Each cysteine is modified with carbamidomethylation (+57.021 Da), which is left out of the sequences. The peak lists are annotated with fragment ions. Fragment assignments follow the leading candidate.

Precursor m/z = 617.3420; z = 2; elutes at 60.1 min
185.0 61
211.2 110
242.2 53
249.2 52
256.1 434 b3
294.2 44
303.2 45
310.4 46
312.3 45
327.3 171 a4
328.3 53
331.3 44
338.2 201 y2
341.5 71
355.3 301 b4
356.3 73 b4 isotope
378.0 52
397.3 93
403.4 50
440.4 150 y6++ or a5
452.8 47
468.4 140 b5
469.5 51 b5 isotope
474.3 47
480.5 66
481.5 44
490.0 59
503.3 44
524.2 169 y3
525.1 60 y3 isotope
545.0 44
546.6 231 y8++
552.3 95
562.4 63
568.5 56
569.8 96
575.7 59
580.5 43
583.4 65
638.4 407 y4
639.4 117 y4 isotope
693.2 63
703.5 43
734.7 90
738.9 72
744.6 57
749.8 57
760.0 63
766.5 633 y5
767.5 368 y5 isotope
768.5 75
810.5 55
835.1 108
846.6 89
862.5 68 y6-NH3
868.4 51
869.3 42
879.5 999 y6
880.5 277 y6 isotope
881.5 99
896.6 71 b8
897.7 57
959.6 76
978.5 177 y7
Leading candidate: AALVIQNWYR (99%)
Modified residues: none
Elemental formula: C58H88N16O14
Precursor mass error: +2.3 ppm
Matched intensity: 65%
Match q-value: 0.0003

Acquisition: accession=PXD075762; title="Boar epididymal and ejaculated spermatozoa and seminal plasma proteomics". Species: Sus scrofa domesticus. The sample: strain: Pietrain; material: epididymal spermatozoa; health: mature fertile; fraction: gel band 17; extract: SDS extraction, SDS-PAGE in-gel tryptic digest. For digestion, trypsin was used. Instrument: LTQ Orbitrap Velos; fragmentation: CID. Expect fragment mass errors of up to 0.5 m/z.